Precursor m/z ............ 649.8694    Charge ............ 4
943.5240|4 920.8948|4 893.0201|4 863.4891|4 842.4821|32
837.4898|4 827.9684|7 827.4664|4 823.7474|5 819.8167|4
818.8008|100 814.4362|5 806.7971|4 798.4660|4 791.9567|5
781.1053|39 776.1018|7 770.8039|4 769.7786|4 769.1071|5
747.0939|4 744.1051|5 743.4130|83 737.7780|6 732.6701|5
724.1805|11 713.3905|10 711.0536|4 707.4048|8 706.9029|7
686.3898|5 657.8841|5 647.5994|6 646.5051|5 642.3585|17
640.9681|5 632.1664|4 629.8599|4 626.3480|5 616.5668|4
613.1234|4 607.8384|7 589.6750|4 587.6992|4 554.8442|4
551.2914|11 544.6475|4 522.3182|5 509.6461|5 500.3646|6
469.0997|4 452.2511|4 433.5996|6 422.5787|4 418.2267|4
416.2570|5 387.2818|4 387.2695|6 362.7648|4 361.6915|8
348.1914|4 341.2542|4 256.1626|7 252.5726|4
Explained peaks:
642.3585	y5
713.3905	y6 +A
814.4362	y7 +T
827.4664	y14++
711.0536	y18+++
743.4130	y19+++ +P
781.1053	y20+++ +L
818.8008	y21+++ +L
842.4821	y22+++ +A
256.1626	b3 +AAL
943.5240	b9
791.9567	b14++
747.0939	b20+++
348.1914	y6-H2O++
827.9684	y14++ iso1
Likeliest peptide: AALLPRYSALEQRILSTAQRPLE, probability 99%
Modifications: none | Elemental formula: C115H194N34O34 | Precursor error: -0.5 ppm | From protein: Xylulose kinase (Xylb, Q3TNA1) | Residues: 529-551 | Species: Mus musculus

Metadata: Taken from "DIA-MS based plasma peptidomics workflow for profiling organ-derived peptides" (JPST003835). This sample is of Mus musculus origin. Recorded for this sample: material: kidney; extract: endogenous peptide extract. Enzyme: none (no digestion step). Mass spectrometer used: timsTOF HT.